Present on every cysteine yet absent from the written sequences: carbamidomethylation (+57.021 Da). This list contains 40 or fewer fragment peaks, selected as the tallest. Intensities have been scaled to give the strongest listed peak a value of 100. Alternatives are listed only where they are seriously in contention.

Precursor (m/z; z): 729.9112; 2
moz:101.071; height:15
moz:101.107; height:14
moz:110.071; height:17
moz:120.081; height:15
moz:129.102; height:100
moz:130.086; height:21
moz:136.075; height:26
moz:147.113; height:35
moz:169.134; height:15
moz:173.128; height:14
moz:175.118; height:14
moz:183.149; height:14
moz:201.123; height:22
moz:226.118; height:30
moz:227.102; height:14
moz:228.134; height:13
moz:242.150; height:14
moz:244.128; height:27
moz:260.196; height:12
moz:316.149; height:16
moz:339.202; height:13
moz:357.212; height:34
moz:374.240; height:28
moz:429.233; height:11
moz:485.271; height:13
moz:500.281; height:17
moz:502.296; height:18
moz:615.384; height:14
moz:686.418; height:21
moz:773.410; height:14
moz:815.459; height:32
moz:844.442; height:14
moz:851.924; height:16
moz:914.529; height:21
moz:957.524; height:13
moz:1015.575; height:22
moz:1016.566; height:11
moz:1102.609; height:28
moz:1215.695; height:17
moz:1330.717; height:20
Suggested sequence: KDLSTVEALQNLK, 99%
Theoretical neutral mass: 1457.8090 Da
Matched intensity: 79%
Protein match: Acidic leucine-rich nuclear phosphoprotein 32 family member E (ANP32E, Q9BTT0)
Neutral mass: 1457.808 Da
Peaks accounted for: {"y1": 147.113, "y2": 260.196, "y3": 374.240, "y4": 502.296, "y5": 615.384, "y6": 686.418, "y7": 815.459, "y8": 914.529, "y9": 1015.575, "y10": 1102.609, "y11": 1215.695, "y12": 1330.717, "b2": 244.128, "b3": 357.212, "b8": 844.442, "b9": 957.524, "y1-H2O": 129.102, "y1-NH3": 130.086, "y4-NH3": 485.271, "b2-H2O": 226.118, "b2-NH3": 227.102, "b3-H2O": 339.202, "a1": 101.107, "int(LS-CO)": 173.128, "int(LS)": 201.123, "int(NL)": 228.134, "int(LQ)": 242.150, "int(DLS)": 316.149, "imm. Q": 101.071}

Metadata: The sample was prepared from Homo sapiens. Sample details: run type: fraction series; strain: HCCLM3; material: cells; health: hepatocellular carcinoma; method: Q Exactive, data-dependent LC-MS/MS. Fragment ions were generated by HCD.